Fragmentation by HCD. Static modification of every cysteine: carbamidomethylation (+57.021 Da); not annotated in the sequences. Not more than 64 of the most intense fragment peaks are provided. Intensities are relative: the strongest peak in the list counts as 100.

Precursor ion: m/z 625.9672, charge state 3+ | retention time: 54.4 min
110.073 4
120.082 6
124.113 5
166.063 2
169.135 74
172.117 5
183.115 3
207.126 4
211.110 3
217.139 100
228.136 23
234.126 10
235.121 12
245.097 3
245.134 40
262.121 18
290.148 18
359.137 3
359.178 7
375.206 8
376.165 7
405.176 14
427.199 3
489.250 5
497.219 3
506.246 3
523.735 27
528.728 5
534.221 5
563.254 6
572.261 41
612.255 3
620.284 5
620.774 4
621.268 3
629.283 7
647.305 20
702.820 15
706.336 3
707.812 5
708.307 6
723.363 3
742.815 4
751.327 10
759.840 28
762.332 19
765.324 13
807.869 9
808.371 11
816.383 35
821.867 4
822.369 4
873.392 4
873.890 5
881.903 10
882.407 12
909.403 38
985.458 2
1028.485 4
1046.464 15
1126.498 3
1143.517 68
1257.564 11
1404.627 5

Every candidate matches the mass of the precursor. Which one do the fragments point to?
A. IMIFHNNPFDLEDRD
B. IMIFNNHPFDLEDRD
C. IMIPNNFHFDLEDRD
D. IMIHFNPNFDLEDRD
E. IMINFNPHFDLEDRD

Selected: E, IMINFNPHFDLEDRD. Matching b and y ions: 10 for A, 14 for B, 12 for C, 10 for D and 18 for E.

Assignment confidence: 0.99
Peak identities:
immonium H: 110.073
immonium F: 120.082
int. PH-CO: 207.126
a2: 217.139
int. IN: 228.136
int. NF-CO: 234.126
int. PH: 235.121
b2: 245.134
int. NF: 262.121
y2: 290.148
int. MIN: 359.178
int. INF: 375.206
int. NFN: 376.165
y3: 405.176
int. INFN: 489.250
int. PHFD: 497.219
int. MINF: 506.246
y8^2+: 523.735
y4: 534.221
y9-H2O^2+: 563.254
y9^2+: 572.261
y10-NH3^2+: 620.774
y10^2+: 629.283
y5: 647.305
y11^2+: 702.820
y12-NH3^2+: 751.327
y12^2+: 759.840
y6: 762.332
y13-NH3^2+: 807.869
y13-NH3^2+ M+1: 808.371
y13^2+: 816.383
y14-NH3^2+: 873.392
y14-NH3^2+ M+1: 873.890
y14^2+: 881.903
y14^2+ M+1: 882.407
y7: 909.403
y8: 1046.464
y9-NH3: 1126.498
y9: 1143.517
y10: 1257.564
y11: 1404.627